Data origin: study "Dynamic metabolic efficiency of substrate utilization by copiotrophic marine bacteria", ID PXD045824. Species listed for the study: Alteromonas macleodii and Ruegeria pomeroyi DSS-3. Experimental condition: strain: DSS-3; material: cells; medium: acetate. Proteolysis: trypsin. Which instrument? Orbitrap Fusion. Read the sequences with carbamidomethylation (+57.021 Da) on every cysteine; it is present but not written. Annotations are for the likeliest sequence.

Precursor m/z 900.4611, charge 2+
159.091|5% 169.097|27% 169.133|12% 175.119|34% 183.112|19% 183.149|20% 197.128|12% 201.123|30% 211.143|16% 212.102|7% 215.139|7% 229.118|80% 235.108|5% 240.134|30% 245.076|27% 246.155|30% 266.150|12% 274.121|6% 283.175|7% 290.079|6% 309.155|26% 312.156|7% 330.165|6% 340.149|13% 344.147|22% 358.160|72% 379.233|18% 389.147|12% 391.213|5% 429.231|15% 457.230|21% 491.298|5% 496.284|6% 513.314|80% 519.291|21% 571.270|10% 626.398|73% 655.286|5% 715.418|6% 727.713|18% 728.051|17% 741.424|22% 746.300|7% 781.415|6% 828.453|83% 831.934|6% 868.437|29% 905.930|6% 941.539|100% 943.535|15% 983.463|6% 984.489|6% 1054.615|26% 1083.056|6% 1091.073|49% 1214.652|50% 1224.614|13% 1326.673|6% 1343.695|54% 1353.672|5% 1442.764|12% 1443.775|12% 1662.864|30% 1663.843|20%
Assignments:
  175.119 y1
  183.149 int. LP-CO
  201.123 a2
  211.143 int. LP
  229.118 b2
  245.076 int. DE
  246.155 y2
  274.121 int. CI
  290.079 int. EC
  330.165 a3
  340.149 b3-H2O
  344.147 int. DEV
  358.160 b3
  389.147 int. VEC
  429.231 a4
  457.230 b4
  496.284 y5-NH3
  513.314 y5
  626.398 y6
  741.424 y7
  746.300 b6
  828.453 y8
  941.539 y9
  1054.615 y10
  1214.652 y11
  1326.673 y12-NH3
  1343.695 y12
  1442.764 y13
  1443.775 y13 isotope
Match: LDEVECIISDLPGIAR
ID confidence: near certain, 99%
Formula: C77H130N20O27S | Calculated mass: 1798.9135 Da | Mass error: -3.3 ppm | Share of listed intensity explained: 66% | Cleavages seen: 12 of 15 | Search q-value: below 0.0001 | From protein: Glutamine synthetase family protein (SPO1300, Q5LTW2) | Residues: 21-36 | Residues the ladder does not order: L1-D2, P12-I14